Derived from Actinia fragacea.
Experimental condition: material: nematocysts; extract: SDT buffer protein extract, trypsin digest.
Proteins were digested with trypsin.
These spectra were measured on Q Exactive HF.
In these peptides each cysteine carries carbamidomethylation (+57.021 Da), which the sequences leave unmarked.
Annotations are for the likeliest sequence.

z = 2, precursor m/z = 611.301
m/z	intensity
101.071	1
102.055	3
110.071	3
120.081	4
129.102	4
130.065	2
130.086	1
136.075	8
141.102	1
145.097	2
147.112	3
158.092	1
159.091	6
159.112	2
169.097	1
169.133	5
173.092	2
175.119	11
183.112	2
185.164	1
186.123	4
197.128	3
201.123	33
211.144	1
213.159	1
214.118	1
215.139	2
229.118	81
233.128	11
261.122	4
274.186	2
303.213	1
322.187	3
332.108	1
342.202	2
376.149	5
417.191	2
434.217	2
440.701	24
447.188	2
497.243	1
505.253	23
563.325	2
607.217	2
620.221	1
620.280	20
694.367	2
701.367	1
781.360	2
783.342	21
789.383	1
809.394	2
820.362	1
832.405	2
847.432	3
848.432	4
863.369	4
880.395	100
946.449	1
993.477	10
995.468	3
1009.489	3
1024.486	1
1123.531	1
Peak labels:
- 175.119: y1
- 274.186: y2
- 434.217: y3
- 505.253: y4
- 620.280: y5
- 783.342: y6
- 880.395: y7
- 440.701: y7^2
- 993.477: y8
- 497.243: y8^2
- 229.118: b2
- 342.202: b3
- 158.092: y1-NH3
- 417.191: y3-NH3
- 863.369: y7-NH3
- 201.123: a2
- 211.144: int(IP)
- 233.128: int(PY-CO)
- 261.122: int(PY)
- 376.149: int(PYD)
- 447.188: int(PYDA)
- 607.217: int(PYDAC)
- 102.055: immonium E
- 136.075: immonium Y
Call: VEIPYDACVR [very strong, 99%]
PTMs: only the fixed ones; Monoisotopic mass: 1220.5860 Da; Explained intensity: 81%; Protein match: FK506-binding protein 5-like (LOC116290839, A0A6P8HFQ2); Position in protein: 483-492; Neutral mass: 1220.587 Da; Order not fixed by the main ion series: V1-E2